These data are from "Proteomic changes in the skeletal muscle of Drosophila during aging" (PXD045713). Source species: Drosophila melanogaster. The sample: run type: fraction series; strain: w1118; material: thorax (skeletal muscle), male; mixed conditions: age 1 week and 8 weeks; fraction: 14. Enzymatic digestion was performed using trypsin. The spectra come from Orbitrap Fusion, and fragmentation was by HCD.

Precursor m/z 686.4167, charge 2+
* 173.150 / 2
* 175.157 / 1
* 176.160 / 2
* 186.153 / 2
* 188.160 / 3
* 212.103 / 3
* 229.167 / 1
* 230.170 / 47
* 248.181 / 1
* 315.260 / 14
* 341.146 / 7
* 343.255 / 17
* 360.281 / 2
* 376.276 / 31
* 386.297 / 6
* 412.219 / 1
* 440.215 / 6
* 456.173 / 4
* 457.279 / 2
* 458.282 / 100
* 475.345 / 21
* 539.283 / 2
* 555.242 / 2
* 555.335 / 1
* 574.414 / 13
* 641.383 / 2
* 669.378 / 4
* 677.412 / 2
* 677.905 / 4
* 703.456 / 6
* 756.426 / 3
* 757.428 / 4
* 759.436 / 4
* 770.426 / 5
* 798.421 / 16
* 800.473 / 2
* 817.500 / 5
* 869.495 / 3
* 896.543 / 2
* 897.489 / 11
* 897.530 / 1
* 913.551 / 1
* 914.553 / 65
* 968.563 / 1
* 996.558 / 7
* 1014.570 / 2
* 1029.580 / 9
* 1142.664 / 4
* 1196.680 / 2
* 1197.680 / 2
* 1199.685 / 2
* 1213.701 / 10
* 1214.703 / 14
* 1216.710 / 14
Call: (tmt)-LDPNEVVK(tmt)
Reliability: 99%
Modifications: a TMT 6/10/11-plex tag on the N-terminus and a TMT 6/10/11-plex tag on K8
Formula: C56[13C]8H108N12[15N]2O18
Monoisotopic mass: 1370.8175 Da
Mass error: +1.0 ppm
Intensity explained: 82%
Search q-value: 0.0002
Protein's organism: Drosophila melanogaster
Measured neutral mass: 1370.819 Da
Residues whose order the peaks leave open: none
Interpreted peaks: 458.282 -> b2+, 914.553 -> y6+, 230.170 -> cleaved tag, 376.276 -> y1+, 475.345 -> y2+, 343.255 -> b1+, 798.421 -> b5+, 315.260 -> a1+, 574.414 -> y3+, 897.489 -> b6+, 1029.580 -> y7+, 341.146 -> internal PNE, 996.558 -> b7+, 440.215 -> internal PNEV, 703.456 -> y4+, 770.426 -> a5+, 817.500 -> y5+, 669.378 -> b4+, 677.905 -> precursor-NH3++, 456.173 -> internal DPNE, 869.495 -> a6+, 212.103 -> internal PN, 539.283 -> internal PNEVV, 677.412 -> precursor-H2O++, 896.543 -> y6-H2O+, 800.473 -> y5-NH3+, 641.383 -> a4+, 897.530 -> y6-NH3+, 968.563 -> a7+, 555.335 -> b3+